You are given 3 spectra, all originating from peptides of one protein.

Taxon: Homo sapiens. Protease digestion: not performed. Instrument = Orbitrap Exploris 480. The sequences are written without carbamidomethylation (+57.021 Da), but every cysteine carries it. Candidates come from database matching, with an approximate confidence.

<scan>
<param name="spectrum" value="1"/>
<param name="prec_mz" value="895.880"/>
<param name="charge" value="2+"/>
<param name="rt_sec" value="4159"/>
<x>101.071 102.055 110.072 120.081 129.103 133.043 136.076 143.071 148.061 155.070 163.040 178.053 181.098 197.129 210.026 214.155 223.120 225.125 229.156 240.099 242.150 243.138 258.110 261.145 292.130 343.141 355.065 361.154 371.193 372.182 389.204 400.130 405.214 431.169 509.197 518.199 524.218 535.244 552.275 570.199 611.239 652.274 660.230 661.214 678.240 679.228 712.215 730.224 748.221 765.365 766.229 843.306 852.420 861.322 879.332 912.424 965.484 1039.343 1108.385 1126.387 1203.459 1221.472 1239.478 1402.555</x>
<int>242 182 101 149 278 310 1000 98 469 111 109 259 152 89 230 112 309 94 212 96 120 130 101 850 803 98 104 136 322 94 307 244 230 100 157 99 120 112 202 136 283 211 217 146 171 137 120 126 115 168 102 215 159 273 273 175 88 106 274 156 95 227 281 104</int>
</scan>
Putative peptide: EQCCTSICSLYQLE
Est. probability: 99%
Runners-up: none
Fragment matches: 101.071 is imm. Q | 102.055 is a1 | 133.043 is imm. C(cam) | 136.076 is imm. Y | 148.061 is y1 | 214.155 is internal-QL-CO | 240.099 is b2-H2O | 242.150 is internal-QL | 243.138 is y2-H2O | 258.110 is b2 | 261.145 is y2 | 292.130 is internal-YQ | 343.141 is internal-SIC-H2O | 361.154 is internal-SIC | 371.193 is y3-H2O | 372.182 is y3-NH3 | 389.204 is y3 | 400.130 is b3-H2O | 405.214 is internal-LYQ | 524.218 is internal-CSLY | 535.244 is y4-NH3 | 552.275 is y4 | 661.214 is b5-H2O | 679.228 is b5 | 861.322 is b7-H2O | 879.332 is b7 | 912.424 is y7 | 1039.343 is b8 | 1108.385 is b9-H2O | 1126.387 is b9 | 1221.472 is b10-H2O | 1239.478 is b10 | 1402.555 is b11

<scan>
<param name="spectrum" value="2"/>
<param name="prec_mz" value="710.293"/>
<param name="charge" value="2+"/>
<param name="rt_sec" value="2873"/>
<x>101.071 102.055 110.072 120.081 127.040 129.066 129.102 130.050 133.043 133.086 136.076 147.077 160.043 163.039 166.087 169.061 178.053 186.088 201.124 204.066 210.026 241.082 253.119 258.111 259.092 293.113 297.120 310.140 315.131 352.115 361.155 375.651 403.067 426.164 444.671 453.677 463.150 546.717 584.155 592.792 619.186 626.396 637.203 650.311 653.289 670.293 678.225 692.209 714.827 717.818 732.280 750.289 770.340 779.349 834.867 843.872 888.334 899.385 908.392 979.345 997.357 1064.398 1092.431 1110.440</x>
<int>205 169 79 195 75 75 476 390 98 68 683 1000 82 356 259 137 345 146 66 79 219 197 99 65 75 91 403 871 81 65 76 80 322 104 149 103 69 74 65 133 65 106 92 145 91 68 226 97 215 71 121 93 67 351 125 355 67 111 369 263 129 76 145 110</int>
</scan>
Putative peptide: QCCTSICSLYQ
Est. probability: 99%
Runners-up: none
Fragment matches: 101.071 is a1 | 129.066 is y1-H2O | 130.050 is y1-NH3 | 133.043 is imm. C(cam) | 136.076 is imm. Y | 147.077 is y1 | 293.113 is y2-NH3 | 310.140 is y2 | 361.155 is internal-SIC | 637.203 is b5 | 670.293 is y5 | 732.280 is b6-H2O | 750.289 is b6 | 979.345 is b8-H2O | 997.357 is b8 | 1092.431 is b9-H2O | 1110.440 is b9

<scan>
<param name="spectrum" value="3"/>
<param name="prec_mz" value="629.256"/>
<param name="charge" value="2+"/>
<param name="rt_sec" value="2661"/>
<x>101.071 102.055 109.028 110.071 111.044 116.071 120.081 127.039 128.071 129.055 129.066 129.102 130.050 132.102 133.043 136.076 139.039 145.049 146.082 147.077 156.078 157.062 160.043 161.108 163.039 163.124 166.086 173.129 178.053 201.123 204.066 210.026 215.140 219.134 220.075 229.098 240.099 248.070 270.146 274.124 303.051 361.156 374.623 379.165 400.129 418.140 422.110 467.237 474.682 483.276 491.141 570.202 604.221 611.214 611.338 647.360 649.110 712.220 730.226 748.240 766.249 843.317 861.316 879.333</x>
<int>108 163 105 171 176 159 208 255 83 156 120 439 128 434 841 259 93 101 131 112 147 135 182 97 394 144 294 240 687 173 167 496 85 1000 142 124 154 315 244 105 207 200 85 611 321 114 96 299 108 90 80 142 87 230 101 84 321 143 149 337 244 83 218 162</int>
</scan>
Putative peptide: EQCCTSICSL
Est. probability: 90%
Runners-up: none
Fragment matches: 101.071 is imm. Q | 102.055 is a1 | 132.102 is y1 | 133.043 is imm. C(cam) | 201.123 is y2-H2O | 219.134 is y2 | 240.099 is b2-H2O | 361.156 is y3-H2O | 379.165 is y3 | 400.129 is b3-H2O | 418.140 is b3 | 748.240 is b6-H2O | 766.249 is b6 | 861.316 is b7-H2O | 879.333 is b7

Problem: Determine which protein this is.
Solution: Insulin (INS, P01308).

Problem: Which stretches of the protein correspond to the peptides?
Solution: EQCCTSICSL (93-102), EQCCTSICSLYQLE (93-106), QCCTSICSLYQ (94-104).

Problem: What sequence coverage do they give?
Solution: Covered: 14 of 110 residues = 13%.